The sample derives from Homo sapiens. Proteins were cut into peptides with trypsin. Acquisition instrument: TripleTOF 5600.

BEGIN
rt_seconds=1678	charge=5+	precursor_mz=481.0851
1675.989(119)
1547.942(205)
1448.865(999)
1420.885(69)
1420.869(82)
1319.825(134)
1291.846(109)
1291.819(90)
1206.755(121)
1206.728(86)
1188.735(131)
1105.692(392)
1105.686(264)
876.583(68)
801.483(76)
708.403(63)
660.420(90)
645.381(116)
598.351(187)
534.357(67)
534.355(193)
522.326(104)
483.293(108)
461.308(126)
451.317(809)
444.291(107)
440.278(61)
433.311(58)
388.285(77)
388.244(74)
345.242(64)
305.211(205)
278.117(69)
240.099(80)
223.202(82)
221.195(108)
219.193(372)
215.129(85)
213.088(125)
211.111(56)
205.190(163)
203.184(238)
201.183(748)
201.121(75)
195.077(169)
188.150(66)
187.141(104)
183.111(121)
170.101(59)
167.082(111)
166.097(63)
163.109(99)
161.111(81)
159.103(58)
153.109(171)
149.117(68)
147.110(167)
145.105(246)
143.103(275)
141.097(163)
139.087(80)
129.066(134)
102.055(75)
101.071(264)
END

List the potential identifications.
  (itraq8)-RK(itraq8)PDTIEVQQM(ox)K(itraq8), probability 99%

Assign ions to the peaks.
mz,ion
101.071,imm. Q
102.055,imm. E
305.211,whole tag
451.317,y1
461.308,b1
534.355,y2-CH4SO
598.351,y2
645.381,int(K(itraq8)PD)
660.420,b6(2+)
708.403,y3-H2O
876.583,b2-NH3
1105.692,b4
1188.735,b5-H2O
1206.755,b5
1319.825,b6
1420.869,a7
1448.865,b7
1547.942,b8
1675.989,b9

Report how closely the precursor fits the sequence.
The computed m/z is 481.0858; the error is therefore -1.5 ppm.

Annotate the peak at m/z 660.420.
m/z 660.420: b6(2+), the first 6 residues (RKPDTI), charge 2+.

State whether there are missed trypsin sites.
1 altogether: after R1.